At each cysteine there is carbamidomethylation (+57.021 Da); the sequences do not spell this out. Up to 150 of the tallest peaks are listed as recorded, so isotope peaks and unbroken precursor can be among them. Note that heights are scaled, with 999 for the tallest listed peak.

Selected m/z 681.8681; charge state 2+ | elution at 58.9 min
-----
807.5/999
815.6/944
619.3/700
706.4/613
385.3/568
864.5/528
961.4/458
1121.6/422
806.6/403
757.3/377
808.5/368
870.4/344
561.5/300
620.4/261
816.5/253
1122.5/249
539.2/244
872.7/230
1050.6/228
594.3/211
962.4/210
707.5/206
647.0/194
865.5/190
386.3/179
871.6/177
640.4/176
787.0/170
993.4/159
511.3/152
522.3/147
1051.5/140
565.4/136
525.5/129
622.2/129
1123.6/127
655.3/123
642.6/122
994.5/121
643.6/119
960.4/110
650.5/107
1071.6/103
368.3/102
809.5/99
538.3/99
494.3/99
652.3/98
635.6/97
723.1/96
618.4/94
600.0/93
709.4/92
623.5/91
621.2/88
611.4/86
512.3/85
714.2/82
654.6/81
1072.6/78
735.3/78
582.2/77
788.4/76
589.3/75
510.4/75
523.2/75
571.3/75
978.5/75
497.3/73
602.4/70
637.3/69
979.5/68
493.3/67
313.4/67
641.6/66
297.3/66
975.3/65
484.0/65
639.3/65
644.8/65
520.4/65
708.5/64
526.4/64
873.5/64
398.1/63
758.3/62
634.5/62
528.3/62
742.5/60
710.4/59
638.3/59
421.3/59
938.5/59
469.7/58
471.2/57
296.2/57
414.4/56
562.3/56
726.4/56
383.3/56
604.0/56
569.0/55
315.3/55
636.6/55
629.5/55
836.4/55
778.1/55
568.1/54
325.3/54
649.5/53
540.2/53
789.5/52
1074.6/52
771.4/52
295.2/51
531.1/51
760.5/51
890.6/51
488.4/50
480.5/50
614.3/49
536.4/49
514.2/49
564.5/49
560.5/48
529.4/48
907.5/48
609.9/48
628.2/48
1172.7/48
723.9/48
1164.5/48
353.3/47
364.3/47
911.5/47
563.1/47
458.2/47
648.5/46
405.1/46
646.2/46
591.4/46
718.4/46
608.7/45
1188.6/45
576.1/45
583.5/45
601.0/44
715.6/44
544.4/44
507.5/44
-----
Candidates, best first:
- QLAGWTSPHPLR (0.99)
Theoretical neutral mass: 1361.7204 Da
Mass error: +0.9 ppm
Cleavages seen: 8 of 11
Residues whose order the peaks leave open: Q1-L2, G4-W5, P10-L11
Annotation:
ion	m/z
y7	807.5
y5	619.3
y6	706.4
y3	385.3
y10	1121.6
y7 13C	808.5
y10(2+)	561.5
y5 13C	620.4
y10 13C	1122.5
b5-17	539.2
y9	1050.6
y6 13C	707.5
y3 13C	386.3
b6-17	640.4
y4	522.3
y9 13C	1051.5
b9-18	960.4
b5-18	538.3
b9	978.5
b3-17	296.2
b7-18	726.4
b5-17 13C	540.2
b3-18	295.2
b11	1188.6

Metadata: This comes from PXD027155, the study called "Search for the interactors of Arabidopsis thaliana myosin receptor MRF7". Organism: Arabidopsis thaliana. The sample: strain: Col-0; material: whole seedlings; genotype: overexpression of GFP-ΔMRF7 (lacking DUF593); treatment: GFP-Trap pull-down; time: 2 weeks; medium: half-strength MS agar; extract: GFP-Trap co-immunoprecipitate, in-gel trypsin digest. The digestion used trypsin. Run on LTQ Orbitrap Velos, fragmented with CID. Expect fragment mass errors of up to 0.5 m/z.